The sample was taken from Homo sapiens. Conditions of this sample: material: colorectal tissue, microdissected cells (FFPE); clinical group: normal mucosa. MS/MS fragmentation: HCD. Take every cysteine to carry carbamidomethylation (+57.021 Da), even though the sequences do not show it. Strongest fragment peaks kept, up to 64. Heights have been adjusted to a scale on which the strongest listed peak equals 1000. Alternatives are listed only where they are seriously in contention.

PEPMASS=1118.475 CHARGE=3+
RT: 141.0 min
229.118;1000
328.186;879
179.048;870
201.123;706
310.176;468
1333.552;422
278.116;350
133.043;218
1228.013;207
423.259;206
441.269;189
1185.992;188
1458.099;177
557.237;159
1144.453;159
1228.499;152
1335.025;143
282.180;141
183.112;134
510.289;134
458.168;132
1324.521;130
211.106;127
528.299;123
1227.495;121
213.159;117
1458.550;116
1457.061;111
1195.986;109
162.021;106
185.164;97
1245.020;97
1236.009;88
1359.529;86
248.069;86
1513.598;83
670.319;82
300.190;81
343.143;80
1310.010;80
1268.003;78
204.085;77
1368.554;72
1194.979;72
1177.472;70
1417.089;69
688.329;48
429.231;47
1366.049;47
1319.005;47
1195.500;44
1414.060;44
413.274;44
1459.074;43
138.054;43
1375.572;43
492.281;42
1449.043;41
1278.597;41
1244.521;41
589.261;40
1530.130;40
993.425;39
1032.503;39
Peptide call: EVVLSCPN(+0.98)GGSLTHTYTHIESCQCQDTVC [favoured, 80%]; EVVLSCPNGGSLTHTYTHIESCQ(+0.98)CQDTVC [outside chance, 5%]; EVVLSCPNGGSLTHTYTHIESCQCQ(+0.98)DTVC [outside chance, 5%]
The fragments leave the site open.
Protein match: Mucin-2 (MUC2, Q02817); Position in protein: 5241-5269; Species: Homo sapiens; Neutral mass: 3352.403 Da
Assigned peaks, taking the likeliest candidate:
229.118;1000 <b2>
328.186;879 <b3>
179.048;870 <y1>
201.123;706 <a2>
310.176;468 <b3-H2O>
1333.552;422 <y23 2+>
278.116;350 <y2>
133.043;218 <imm C(cam)>
1228.013;207 <?>
423.259;206 <b4-H2O>
441.269;189 <b4>
1185.992;188 <?>
1458.099;177 <?>
557.237;159 <?>
1144.453;159 <?>
1228.499;152 <?>
1335.025;143 <?>
282.180;141 <?>
183.112;134 <?>
510.289;134 <b5-H2O>
458.168;132 <?>
1324.521;130 <y23-H2O 2+>
211.106;127 <b2-H2O>
528.299;123 <b5>
1227.495;121 <y21 2+>
213.159;117 <internal-VL>
1458.550;116 <?>
1457.061;111 <y25 2+>
1195.986;109 <?>
162.021;106 <?>
185.164;97 <internal-VL-CO>
1245.020;97 <?>
1236.009;88 <?>
1359.529;86 <?>
248.069;86 <internal-SC>
1513.598;83 <y26 2+>
670.319;82 <b6-H2O>
300.190;81 <a3>
343.143;80 <?>
1310.010;80 <?>
1268.003;78 <?>
204.085;77 <?>
1368.554;72 <?>
1194.979;72 <?>
1177.472;70 <?>
1417.089;69 <?>
688.329;48 <b6>
429.231;47 <?>
1366.049;47 <?>
1319.005;47 <?>
1195.500;44 <?>
1414.060;44 <?>
413.274;44 <a4>
1459.074;43 <?>
138.054;43 <?>
1375.572;43 <?>
492.281;42 <?>
1449.043;41 <?>
1278.597;41 <?>
1244.521;41 <?>
589.261;40 <?>
1530.130;40 <b27-NH3 2+>
993.425;39 <?>
1032.503;39 <?>